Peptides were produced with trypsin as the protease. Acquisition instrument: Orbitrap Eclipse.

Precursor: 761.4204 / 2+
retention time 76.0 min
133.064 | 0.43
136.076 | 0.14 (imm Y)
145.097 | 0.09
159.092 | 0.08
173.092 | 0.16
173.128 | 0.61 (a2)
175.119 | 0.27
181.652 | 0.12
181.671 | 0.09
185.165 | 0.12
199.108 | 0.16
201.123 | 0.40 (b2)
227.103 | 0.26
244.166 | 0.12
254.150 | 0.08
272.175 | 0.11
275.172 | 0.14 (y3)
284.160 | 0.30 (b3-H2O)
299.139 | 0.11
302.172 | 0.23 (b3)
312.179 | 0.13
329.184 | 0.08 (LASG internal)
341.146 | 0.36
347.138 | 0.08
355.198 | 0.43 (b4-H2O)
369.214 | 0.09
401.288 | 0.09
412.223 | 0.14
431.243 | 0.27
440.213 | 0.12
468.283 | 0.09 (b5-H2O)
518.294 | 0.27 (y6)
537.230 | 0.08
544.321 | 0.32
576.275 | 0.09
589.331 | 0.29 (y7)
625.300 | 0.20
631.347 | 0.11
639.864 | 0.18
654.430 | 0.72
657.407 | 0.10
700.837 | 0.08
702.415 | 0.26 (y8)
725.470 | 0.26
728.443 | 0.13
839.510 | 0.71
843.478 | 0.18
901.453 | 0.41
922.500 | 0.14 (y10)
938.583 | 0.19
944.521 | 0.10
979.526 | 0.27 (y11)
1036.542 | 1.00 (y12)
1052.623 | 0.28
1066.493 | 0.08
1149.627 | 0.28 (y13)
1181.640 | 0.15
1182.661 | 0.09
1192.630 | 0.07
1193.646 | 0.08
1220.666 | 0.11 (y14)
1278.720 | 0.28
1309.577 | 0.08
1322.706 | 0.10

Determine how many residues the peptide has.
A total of 17 residues.

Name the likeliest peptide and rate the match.
TVTALGGGYLASGVGAK
Estimated confidence: 0.99

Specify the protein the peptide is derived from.
Conserved protein (Rv1769, O06802), residues 317 to 333.

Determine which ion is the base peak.
Identity of m/z 1036.542: y12 - the last 12 residues (GGGYLASGVGAK), charge 1+.

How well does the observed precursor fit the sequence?
Computed m/z 761.4172, giving +4.2 ppm error.

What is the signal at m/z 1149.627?
m/z 1149.627 corresponds to y13, i.e. the last 13 residues (LGGGYLASGVGAK), charge 1+.